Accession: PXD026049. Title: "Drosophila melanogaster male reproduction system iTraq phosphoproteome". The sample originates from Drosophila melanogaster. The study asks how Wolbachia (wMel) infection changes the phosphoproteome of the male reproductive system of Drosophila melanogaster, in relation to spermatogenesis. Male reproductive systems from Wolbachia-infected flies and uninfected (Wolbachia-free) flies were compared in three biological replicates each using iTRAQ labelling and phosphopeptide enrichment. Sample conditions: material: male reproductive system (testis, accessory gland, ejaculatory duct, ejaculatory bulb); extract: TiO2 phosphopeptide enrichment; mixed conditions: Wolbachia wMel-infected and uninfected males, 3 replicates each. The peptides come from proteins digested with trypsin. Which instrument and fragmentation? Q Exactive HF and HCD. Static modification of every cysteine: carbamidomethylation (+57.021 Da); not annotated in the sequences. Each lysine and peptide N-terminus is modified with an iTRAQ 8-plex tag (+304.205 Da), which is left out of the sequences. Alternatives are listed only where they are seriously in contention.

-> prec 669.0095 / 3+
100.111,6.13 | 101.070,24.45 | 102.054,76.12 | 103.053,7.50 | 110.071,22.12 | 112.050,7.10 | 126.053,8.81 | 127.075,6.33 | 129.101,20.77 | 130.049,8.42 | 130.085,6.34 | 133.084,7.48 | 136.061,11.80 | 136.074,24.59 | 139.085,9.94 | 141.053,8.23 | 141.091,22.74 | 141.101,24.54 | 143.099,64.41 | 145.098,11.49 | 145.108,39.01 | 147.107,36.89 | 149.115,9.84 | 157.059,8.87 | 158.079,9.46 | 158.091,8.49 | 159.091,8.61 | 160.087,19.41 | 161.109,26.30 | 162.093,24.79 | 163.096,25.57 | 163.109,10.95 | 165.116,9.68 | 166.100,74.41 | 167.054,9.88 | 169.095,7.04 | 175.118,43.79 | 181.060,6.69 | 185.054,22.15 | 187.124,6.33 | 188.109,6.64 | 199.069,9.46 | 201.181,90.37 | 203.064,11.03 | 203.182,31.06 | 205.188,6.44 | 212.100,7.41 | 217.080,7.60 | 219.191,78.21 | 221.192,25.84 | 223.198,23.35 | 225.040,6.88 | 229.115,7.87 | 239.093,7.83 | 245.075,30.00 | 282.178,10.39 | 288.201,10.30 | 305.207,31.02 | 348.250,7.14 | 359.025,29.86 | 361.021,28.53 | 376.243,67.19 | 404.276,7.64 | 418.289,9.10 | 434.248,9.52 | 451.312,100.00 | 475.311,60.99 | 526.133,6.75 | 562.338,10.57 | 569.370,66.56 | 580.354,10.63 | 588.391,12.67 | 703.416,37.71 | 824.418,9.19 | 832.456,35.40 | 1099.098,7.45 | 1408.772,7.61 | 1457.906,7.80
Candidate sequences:
1. AVLDEFSDDEEK	firm
Modified residues: only the fixed ones
Chemical formula: C73[13C]14H137N19[15N]2O32
Monoisotopic mass: 2004.0149 Da
Intensity explained: 27%
Bonds covered: 8 of 11
Precursor neutral mass: 2004.007 Da
Interpreted peaks:
102.05 Imm-E
305.21 intact tag
348.25 a1
376.24 b1
451.31 y1
475.31 b2
562.34 y2-H2O
580.35 y2
588.39 b3
703.42 b4
824.42 y4
832.46 b5